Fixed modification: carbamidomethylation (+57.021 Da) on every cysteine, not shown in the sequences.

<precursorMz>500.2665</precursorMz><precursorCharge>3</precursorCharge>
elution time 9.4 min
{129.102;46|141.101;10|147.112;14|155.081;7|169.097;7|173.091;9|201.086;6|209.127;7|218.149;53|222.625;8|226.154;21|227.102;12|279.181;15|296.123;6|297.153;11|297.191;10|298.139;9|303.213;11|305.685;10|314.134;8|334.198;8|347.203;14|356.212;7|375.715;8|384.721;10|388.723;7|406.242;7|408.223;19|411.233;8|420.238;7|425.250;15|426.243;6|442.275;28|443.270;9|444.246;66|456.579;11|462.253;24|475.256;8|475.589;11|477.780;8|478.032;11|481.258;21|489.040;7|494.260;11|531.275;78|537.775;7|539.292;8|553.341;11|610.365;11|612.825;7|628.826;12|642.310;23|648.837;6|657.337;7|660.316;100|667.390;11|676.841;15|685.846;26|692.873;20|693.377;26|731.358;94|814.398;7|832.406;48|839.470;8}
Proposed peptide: KPAQK(gg)TAESPEAK 99%
Chemical formula: C63H107N19O23
Theoretical neutral mass: 1497.7787 Da
Intensity explained: 73%
Backbone bonds with an ion: 11 of 12
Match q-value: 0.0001
From protein: Titin (Ttn, A0A5K1VVQ9)
Organism: Mus musculus
Order taken from the database: P10-E11
Peak identities: 147.112 (y1), 218.149 (y2), 444.246 (y4), 222.625 (y4 2+), 531.275 (y5), 660.316 (y6), 731.358 (y7), 832.406 (y8), 537.775 (y9 2+), 685.846 (y12 2+), 226.154 (b2), 297.191 (b3), 425.250 (b4), 667.390 (b5), 334.198 (b5 2+), 384.721 (b6 2+), 839.470 (b7), 420.238 (b7 2+), 676.841 (b12 2+), 129.102 (y1-H2O), 642.310 (y6-H2O), 814.398 (y8-H2O), 209.127 (b2-NH3), 279.181 (b3-H2O), 408.223 (b4-NH3), 375.715 (b6-H2O 2+), 411.233 (b7-H2O 2+), 494.260 (parent-H2O 3+), 141.101 (int PA-CO), 155.081 (int TA-H2O), 169.097 (int PA), 173.091 (int TA), 201.086 (int AE), 227.102 (int PE), 296.123 (int ESP-H2O), 297.153 (int PAQ), 298.139 (int PEA), 314.134 (int ESP), 539.292 (int PAQK(gg))

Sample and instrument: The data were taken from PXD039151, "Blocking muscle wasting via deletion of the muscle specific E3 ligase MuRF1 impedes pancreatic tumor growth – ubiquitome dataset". The sample originates from Mus musculus. The study asks whether the muscle-specific E3 ubiquitin ligase MuRF1 is required for muscle wasting caused by pancreatic cancer. Wild-type and MuRF1 knockout mice received orthotopic KPC pancreatic tumor cells or saline (sham), and tibialis anterior muscles were collected over tumor progression. This dataset covers the ubiquitinome, measured on pooled muscle samples per group. Recorded for this sample: material: tibialis anterior muscle (pooled); extract: diGly (K-ε-GG) ubiquitin remnant peptide enrichment. Digest: trypsin. Spectra were acquired by HCD fragmentation; the instrument was Orbitrap Fusion Lumos.